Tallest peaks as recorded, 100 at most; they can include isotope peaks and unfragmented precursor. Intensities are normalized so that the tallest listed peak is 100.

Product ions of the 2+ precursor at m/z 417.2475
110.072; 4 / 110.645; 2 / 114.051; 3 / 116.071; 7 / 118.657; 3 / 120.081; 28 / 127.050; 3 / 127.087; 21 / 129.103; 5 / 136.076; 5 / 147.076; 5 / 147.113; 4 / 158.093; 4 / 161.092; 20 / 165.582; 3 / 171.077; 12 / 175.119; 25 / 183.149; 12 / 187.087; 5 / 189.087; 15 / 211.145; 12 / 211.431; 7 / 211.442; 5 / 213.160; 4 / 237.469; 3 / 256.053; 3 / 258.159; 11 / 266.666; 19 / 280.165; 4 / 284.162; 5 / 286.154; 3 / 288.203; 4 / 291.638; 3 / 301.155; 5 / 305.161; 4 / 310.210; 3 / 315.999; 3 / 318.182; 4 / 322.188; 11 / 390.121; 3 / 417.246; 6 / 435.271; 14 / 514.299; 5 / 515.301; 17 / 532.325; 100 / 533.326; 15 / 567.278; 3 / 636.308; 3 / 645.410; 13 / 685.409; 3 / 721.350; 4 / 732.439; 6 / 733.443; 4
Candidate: TSLPLFR - 0.99
Modifications: none | Monoisotopic mass: 832.4807 Da | Precursor mass error: -0.3 ppm | Bonds covered: 6 of 6 | From protein: Sorting nexin-1 (SNX1, Q13596) | Location: 171-177 | Termini: one end was not made by the enzyme | Residues whose order the peaks leave open: none
Fragment assignments:
immonium F 120.081
y1-NH3 158.093
a2 161.092
b2-H2O 171.077
y1 175.119
internal-LP-CO 183.149
b2 189.087
internal-LP 211.145
y4(2+) 266.666
b3-H2O 284.162
y2-NH3 305.161
y2 322.188
prec(2+) 417.246
y3 435.271
y4-NH3 515.301
y4 532.325
y4 isotope 533.326
y5 645.410
y6 732.439
y6 isotope 733.443

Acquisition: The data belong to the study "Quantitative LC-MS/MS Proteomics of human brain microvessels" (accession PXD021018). Sample origin: Homo sapiens. Enzyme: trypsin. Data were collected with HCD fragmentation on Q Exactive HF.